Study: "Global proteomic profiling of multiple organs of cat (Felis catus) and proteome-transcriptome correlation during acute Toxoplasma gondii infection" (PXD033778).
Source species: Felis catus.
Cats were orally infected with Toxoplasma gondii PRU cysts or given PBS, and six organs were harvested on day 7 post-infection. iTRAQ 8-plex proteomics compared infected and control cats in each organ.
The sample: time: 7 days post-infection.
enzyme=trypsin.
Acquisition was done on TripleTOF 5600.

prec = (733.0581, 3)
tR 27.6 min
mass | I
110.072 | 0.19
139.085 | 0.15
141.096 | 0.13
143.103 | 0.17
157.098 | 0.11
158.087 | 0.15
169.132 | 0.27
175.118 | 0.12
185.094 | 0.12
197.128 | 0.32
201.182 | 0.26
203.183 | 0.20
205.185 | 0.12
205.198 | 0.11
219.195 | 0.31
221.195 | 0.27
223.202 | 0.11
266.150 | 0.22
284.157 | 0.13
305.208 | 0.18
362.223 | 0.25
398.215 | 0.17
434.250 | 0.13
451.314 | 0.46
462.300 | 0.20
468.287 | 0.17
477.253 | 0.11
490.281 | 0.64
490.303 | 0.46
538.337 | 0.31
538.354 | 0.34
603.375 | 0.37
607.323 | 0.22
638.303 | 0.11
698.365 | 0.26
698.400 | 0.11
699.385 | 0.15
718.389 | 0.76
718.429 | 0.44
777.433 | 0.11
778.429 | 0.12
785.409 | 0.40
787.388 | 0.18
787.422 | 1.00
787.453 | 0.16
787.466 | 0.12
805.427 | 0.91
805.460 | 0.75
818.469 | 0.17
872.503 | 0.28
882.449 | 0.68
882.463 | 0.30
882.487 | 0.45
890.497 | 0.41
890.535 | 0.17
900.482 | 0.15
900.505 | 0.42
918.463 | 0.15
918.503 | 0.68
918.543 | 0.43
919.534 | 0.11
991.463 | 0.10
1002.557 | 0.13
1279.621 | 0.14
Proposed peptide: [+304.2054]-GQLDSIPVSNPSC[+57.0215]SK[+304.2054]
Est. probability: 99%
Mods: an iTRAQ 8-plex tag on the N-terminus, carbamidomethylation on C13 and an iTRAQ 8-plex tag on K15; Elemental formula: C79[13C]14H157N25[15N]2O31S; Monoisotopic mass: 2196.1670 Da; Mass error: -6.6 ppm; Intensity explained: 42%; Backbone bonds with an ion: 11 of 14; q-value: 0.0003; Protein match: Peptidase M14 domain-containing protein (CPM, A0ABI7WX35); Measured neutral mass: 2196.152 Da; Order not fixed by the main ion series: P7-N10
Peak labels: internal-PVS-18 at 266.15; internal-PVS at 284.16; intact tag at 305.21; y1 at 451.31; a2 at 462.30; b2 at 490.28; y2 at 538.35; b3 at 603.38; y3 at 698.37; b4 at 718.39; a5 at 777.43; y4 at 785.41; b5-18 at 787.42; b5 at 805.43; y5 at 882.46; b6-18 at 900.51; y14(2+) at 918.46; b6 at 918.50